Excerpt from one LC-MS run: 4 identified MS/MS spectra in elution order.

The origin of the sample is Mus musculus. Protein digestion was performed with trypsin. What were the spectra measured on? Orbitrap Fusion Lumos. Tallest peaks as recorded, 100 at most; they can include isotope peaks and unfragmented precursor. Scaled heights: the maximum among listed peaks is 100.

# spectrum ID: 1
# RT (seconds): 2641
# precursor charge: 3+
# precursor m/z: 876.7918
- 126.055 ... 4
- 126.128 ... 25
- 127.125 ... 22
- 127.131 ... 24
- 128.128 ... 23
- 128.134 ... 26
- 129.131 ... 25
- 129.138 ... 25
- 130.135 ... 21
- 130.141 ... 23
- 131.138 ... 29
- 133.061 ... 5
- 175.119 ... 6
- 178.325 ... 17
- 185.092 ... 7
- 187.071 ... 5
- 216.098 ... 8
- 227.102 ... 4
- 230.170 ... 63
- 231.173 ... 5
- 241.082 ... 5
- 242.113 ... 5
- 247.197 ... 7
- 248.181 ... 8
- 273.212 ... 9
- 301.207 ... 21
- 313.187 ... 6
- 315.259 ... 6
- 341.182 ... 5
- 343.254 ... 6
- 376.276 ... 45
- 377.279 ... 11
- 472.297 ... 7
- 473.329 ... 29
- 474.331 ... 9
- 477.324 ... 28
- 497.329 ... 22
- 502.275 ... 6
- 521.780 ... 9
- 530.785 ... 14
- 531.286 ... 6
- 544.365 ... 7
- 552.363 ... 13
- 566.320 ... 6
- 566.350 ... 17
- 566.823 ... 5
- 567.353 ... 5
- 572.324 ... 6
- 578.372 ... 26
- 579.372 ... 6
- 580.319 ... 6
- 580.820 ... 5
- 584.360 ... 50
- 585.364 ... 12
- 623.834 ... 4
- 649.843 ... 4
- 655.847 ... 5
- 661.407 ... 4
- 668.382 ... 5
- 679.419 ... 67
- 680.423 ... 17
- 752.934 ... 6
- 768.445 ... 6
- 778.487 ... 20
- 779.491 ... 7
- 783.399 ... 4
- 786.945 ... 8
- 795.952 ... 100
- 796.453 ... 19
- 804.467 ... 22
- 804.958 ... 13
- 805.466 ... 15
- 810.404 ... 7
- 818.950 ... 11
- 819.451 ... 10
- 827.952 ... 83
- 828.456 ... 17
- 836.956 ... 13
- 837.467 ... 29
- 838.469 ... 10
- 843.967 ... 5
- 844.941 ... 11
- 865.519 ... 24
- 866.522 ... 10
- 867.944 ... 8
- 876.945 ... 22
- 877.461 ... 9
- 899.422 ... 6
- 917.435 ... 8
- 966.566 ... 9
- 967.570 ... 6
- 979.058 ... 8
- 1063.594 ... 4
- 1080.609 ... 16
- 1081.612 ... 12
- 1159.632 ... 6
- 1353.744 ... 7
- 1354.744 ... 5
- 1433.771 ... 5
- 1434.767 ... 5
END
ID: [+229.1629]-APVSPSS[+79.9663]PSGVSSVNTSVTTTK[+229.1629]
Assignment confidence: 0.95
Precursor neutral mass: 2627.354 Da
Fragment assignments:
679.419 → y4
230.170 → intact tag
584.360 → b4
376.276 → y1
837.467 → b7-H3PO4
131.138 → reporter ion
477.324 → y2
128.134 → reporter ion
578.372 → y3
129.138 → reporter ion
129.131 → reporter ion
126.128 → reporter ion
865.519 → y6
127.131 → reporter ion
130.141 → reporter ion
128.128 → reporter ion
497.329 → b3
127.125 → reporter ion
301.207 → b1
130.135 → reporter ion
778.487 → y5
680.423 → y4 iso1
566.350 → b4-H2O
1080.609 → y8
1081.612 → y8 iso1
585.364 → b4 iso1
377.279 → y1 iso1
838.469 → b7-H3PO4 iso1
866.522 → y6 iso1
966.566 → y7
273.212 → a1
917.435 → b7-H2O
1353.744 → y11
779.491 → y5 iso1
768.445 → b6
579.372 → y3 iso1
967.570 → y7 iso1
567.353 → b4-H2O iso1
231.173 → intact tag iso1
341.182 → internal PSGV
242.113 → internal PSG
1354.744 → y11 iso1
661.407 → y4-H2O

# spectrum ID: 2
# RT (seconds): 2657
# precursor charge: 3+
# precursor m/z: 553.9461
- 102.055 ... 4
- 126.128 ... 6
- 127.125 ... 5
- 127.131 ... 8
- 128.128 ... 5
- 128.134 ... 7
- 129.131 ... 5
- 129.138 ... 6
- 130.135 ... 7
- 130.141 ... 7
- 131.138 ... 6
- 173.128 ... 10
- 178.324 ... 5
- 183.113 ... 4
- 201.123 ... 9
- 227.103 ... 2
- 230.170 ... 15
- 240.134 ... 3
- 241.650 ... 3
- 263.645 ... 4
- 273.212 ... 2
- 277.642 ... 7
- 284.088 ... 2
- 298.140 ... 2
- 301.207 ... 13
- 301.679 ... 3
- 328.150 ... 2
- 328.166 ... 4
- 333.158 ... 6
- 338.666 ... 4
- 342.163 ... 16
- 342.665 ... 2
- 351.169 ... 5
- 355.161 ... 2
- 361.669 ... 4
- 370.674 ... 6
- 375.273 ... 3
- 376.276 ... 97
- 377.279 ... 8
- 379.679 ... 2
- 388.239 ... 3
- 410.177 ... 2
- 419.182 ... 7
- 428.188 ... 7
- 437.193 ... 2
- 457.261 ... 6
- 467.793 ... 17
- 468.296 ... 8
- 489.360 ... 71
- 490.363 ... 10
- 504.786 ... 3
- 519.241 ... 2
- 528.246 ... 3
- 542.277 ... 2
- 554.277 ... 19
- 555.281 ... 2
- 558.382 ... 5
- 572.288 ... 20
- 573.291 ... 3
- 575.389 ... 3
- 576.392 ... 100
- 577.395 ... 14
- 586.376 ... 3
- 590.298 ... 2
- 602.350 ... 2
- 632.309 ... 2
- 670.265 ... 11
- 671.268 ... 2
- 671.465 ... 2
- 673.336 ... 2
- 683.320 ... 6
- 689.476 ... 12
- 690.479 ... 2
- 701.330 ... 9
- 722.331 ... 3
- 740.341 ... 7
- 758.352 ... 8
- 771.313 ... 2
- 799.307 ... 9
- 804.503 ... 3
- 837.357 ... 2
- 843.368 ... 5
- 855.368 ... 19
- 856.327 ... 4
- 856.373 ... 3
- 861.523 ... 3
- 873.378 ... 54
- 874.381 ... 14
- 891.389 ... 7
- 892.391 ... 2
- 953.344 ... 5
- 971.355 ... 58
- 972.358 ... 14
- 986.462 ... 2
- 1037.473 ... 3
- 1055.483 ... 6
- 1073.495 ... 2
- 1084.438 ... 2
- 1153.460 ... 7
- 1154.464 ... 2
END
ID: [+229.1629]-ASS[+79.9663]DEGDLSLK[+229.1629]
Assignment confidence: 0.95
Precursor neutral mass: 1658.816 Da
Fragment assignments:
576.392 → y3
376.276 → y1
489.360 → y2
971.355 → b7
873.378 → b7-H3PO4
572.288 → b4-H3PO4
230.170 → intact tag
577.395 → y3 iso1
874.381 → b7-H3PO4 iso1
972.358 → b7 iso1
301.207 → b1
689.476 → y4
670.265 → b4
173.128 → internal LS-CO
490.363 → y2 iso1
701.330 → b5-H3PO4
201.123 → internal LS
799.307 → b5
377.279 → y1 iso1
758.352 → b6-H3PO4
127.131 → reporter ion
128.134 → reporter ion
130.141 → reporter ion
130.135 → reporter ion
1153.460 → b9-H2O
131.138 → reporter ion
457.261 → b3-H3PO4
129.138 → reporter ion
126.128 → reporter ion
953.344 → b7-H2O
127.125 → reporter ion
128.128 → reporter ion
129.131 → reporter ion
558.382 → y3-H2O
183.113 → internal LS-H2O
102.055 → imm(E)
856.327 → b6
388.239 → b2
573.291 → b4-H3PO4 iso1
804.503 → y5
861.523 → y6
671.465 → y4-H2O
986.462 → b8-H3PO4
273.212 → a1
690.479 → y4 iso1
671.268 → b4 iso1
771.313 → a5
1073.495 → b9-H3PO4
1084.438 → b8
1154.464 → b9-H2O iso1

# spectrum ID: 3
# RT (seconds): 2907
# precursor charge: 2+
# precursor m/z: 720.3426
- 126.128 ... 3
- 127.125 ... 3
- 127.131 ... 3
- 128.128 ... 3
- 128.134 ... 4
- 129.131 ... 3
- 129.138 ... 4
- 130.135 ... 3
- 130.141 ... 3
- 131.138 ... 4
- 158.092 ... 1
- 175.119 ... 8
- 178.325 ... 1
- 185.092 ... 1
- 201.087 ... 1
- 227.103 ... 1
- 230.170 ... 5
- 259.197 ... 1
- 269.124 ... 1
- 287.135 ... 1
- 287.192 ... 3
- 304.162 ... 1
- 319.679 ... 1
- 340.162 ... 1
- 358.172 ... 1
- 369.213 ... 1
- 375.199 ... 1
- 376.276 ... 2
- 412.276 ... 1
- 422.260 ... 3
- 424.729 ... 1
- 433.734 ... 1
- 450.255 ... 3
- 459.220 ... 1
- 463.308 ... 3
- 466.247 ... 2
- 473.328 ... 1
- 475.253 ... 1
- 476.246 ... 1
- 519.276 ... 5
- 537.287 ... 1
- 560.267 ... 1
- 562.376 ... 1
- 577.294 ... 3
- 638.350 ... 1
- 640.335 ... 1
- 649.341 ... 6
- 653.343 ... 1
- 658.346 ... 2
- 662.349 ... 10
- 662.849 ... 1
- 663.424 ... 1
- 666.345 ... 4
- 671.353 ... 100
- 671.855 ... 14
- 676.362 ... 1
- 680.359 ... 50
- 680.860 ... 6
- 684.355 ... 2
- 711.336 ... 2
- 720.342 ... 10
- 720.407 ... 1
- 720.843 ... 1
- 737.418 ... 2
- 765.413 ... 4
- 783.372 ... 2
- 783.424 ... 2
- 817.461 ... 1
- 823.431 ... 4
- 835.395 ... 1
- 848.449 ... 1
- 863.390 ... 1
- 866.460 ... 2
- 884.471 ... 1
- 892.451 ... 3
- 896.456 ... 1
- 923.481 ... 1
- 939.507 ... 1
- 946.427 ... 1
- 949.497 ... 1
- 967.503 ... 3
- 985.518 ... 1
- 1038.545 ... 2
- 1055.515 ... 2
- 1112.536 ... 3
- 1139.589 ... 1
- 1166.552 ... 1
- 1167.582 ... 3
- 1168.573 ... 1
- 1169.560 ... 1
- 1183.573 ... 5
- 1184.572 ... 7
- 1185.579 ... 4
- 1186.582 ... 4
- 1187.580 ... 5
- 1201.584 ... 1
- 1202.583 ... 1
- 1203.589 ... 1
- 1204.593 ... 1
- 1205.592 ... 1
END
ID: [+229.1629]-GYS[+79.9663]FVTTAER
Assignment confidence: 0.98
Precursor neutral mass: 1438.671 Da
Fragment assignments:
671.353 → parent-H3PO4^2+
671.855 → parent-H3PO4^2+ iso1
720.342 → parent^2+
175.119 → y1
519.276 → b3-H3PO4
230.170 → intact tag
666.345 → b4-H3PO4
823.431 → y7
128.134 → reporter ion
131.138 → reporter ion
765.413 → b5-H3PO4
129.138 → reporter ion
130.135 → reporter ion
128.128 → reporter ion
126.128 → reporter ion
129.131 → reporter ion
127.125 → reporter ion
130.141 → reporter ion
127.131 → reporter ion
287.192 → b1
422.260 → a2
577.294 → y5
892.451 → y8-H3PO4
450.255 → b2
1167.582 → b9-H3PO4
967.503 → b7-H3PO4
866.460 → b6-H3PO4
1038.545 → b8-H3PO4
711.336 → parent-H2O^2+
1055.515 → y9-H3PO4
658.346 → y6-H2O
720.843 → parent^2+ iso1
476.246 → y4
676.362 → y6
287.135 → y2-NH3
375.199 → y3
358.172 → y3-NH3
158.092 → y1-NH3
863.390 → b5
946.427 → b6-H2O
259.197 → a1
304.162 → y2
459.220 → y4-NH3
835.395 → a5
560.267 → y5-NH3
201.087 → internal AE

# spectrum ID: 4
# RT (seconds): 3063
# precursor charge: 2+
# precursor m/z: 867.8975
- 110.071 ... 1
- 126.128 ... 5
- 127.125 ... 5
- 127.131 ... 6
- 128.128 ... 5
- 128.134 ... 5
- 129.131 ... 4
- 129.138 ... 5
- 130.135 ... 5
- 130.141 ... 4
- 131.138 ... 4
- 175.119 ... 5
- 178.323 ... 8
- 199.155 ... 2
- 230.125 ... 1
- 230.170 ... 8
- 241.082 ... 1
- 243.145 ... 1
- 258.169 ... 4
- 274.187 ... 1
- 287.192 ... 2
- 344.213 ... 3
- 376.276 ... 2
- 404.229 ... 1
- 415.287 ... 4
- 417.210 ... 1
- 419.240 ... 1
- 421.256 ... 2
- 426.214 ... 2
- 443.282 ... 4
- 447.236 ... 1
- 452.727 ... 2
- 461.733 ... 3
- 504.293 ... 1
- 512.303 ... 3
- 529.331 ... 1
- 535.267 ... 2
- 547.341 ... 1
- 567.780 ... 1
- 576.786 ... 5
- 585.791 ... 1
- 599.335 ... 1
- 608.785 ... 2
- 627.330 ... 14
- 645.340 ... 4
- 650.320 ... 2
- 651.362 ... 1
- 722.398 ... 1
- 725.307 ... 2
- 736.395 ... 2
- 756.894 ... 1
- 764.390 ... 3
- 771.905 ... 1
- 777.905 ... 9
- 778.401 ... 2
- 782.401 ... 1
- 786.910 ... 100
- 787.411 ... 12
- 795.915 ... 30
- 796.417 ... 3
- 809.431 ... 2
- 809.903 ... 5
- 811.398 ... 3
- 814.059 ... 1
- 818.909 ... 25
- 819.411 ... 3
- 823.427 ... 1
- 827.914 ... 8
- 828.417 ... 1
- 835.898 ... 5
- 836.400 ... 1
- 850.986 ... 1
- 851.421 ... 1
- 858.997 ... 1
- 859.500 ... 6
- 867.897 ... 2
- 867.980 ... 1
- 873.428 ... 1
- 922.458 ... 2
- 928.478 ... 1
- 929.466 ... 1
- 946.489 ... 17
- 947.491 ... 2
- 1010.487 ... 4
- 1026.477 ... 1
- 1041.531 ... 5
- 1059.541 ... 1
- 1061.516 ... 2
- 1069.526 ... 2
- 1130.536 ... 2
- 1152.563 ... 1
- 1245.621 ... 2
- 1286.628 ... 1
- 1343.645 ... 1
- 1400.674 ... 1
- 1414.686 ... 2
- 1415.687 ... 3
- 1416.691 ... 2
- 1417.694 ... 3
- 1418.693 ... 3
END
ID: [+229.1629]-GGVS[+79.9663]DHSAFM[+15.9949]FVR
Assignment confidence: 0.99
Precursor neutral mass: 1733.780 Da
Fragment assignments:
818.909 → parent-H3PO4^2+
946.489 → y8-CH4SO
627.330 → b5-H3PO4
230.170 → intact tag
127.131 → reporter ion
835.898 → parent-CH4SO^2+
127.125 → reporter ion
129.138 → reporter ion
130.135 → reporter ion
128.134 → reporter ion
128.128 → reporter ion
175.119 → y1
126.128 → reporter ion
1010.487 → y8
443.282 → b3
130.141 → reporter ion
415.287 → a3
129.131 → reporter ion
131.138 → reporter ion
819.411 → parent-H3PO4^2+ iso1
512.303 → b4-H3PO4
461.733 → b8-H3PO4^2+
344.213 → b2
764.390 → b6-H3PO4
608.785 → b10-H3PO4^2+
1069.526 → b9-H3PO4
809.431 → y7-CH4SO
1061.516 → y9-CH4SO
947.491 → y8-CH4SO iso1
287.192 → b1
535.267 → b9-H3PO4^2+
867.897 → parent^2+
426.214 → b7-H3PO4^2+
725.307 → b5
922.458 → b8-H3PO4
421.256 → y3
851.421 → b7-H3PO4
722.398 → y6-CH4SO
404.229 → y3-NH3
504.293 → y4-CH4SO
873.428 → y7
274.187 → y2
110.071 → imm(H)
651.362 → y5-CH4SO
836.400 → parent-CH4SO^2+ iso1